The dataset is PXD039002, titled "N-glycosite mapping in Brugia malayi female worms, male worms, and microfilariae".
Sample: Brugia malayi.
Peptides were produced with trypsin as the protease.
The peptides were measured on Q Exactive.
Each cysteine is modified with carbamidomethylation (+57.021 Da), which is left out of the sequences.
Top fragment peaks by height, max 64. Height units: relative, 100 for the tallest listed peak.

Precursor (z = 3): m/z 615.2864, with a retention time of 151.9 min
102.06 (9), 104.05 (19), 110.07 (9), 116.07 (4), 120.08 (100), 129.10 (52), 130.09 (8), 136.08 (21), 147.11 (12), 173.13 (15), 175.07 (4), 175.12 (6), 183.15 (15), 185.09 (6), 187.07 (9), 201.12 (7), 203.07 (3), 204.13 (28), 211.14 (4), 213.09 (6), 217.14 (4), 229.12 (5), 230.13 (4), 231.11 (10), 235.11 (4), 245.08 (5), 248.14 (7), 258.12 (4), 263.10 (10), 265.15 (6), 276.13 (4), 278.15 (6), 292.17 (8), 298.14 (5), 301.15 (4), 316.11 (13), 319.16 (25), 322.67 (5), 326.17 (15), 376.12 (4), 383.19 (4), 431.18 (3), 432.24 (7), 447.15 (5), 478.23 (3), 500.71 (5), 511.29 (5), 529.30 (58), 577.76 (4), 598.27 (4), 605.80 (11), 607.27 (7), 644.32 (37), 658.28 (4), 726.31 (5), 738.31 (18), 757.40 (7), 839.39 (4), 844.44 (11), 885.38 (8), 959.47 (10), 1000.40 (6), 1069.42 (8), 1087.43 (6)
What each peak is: 147.11 = y1 +K, 204.13 = y2 +G, 319.16 = y3 +D, 432.24 = y4 +I, 529.30 = y5 +P, 265.15 = y5^2, 644.32 = y6 +D, 322.67 = y6^2, 757.40 = y7 +L, 844.44 = y8 +S, 959.47 = y9 +D, 292.17 = b2 +YK, 478.23 = b4 +AD, 607.27 = b5 +E, 738.31 = b6 +M, 885.38 = b7 +F, 1000.40 = b8 +D, 500.71 = b8^2, 1087.43 = b9 +S, 658.28 = b11^2 +LD, 129.10 = y1-18, 130.09 = y1-17, 301.15 = y3-18, 511.29 = y5-18, 1069.42 = b9-18, 173.13 = internal SL-28, 175.07 = internal DS-28, 183.15 = internal PI-28, 185.09 = internal DP-28, 187.07 = internal AD, 201.12 = internal SL, 203.07 = internal DS, 211.14 = internal PI, 213.09 = internal DP, 229.12 = internal LD, 235.11 = internal FD-28, 245.08 = internal DE, 263.10 = internal FD, 316.11 = internal ADE, 326.17 = internal LDP, 376.12 = internal DEM, 383.19 = internal PIDG, 431.18 = internal DSLD, 447.15 = internal ADEM, 102.06 = immonium E, 104.05 = immonium M, 120.08 = immonium F, 136.08 = immonium Y
First choice: YKADEMFDSLDPIDGK, very strong
Explained intensity: 87%
From protein: BMA-RME-1, isoform b (Bma-rme-1, A0A1I9G8A8)
Residues: 465-480
Species: Brugia malayi
Precursor neutral mass: 1842.837 Da
Order not fixed by the main ion series: Y1-K2, A3-D4